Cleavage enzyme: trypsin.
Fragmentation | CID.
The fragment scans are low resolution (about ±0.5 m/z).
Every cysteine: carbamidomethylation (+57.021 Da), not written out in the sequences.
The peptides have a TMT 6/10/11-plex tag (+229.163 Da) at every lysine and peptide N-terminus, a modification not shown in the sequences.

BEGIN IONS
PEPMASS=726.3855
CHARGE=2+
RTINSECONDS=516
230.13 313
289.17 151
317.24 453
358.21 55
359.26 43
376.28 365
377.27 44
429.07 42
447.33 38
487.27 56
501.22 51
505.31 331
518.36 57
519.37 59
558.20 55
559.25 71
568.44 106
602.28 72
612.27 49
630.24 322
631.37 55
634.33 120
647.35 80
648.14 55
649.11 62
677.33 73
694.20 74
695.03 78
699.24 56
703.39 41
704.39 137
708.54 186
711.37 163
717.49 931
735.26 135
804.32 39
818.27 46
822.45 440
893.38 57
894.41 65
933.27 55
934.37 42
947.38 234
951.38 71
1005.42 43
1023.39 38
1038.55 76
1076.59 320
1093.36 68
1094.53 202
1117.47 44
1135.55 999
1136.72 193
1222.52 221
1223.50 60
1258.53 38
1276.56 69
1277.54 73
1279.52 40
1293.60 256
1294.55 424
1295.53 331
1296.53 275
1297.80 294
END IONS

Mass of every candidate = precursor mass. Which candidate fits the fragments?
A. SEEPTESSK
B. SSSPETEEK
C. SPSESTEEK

Chosen: C (SPSESTEEK).

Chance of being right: 0.99
Fragment assignments: y1 = 376.28, y2 = 505.31, y3 = 634.33, y4 = 735.26, y5 = 822.45, y6 = 951.38, y7 = 1038.55, y8 = 1135.55, y8++ = 568.44, b1 = 317.24, b3 = 501.22, b4 = 630.24, b6 = 818.27, b7 = 947.38, b8 = 1076.59, y1-H2O = 358.21, y2-H2O = 487.27, y8-H2O = 1117.47, b4-H2O = 612.27, a1 = 289.17, a4 = 602.28, p-H2O++ = 717.49, y1 iso1 = 377.27, b4 iso1 = 631.37, y8 iso1 = 1136.72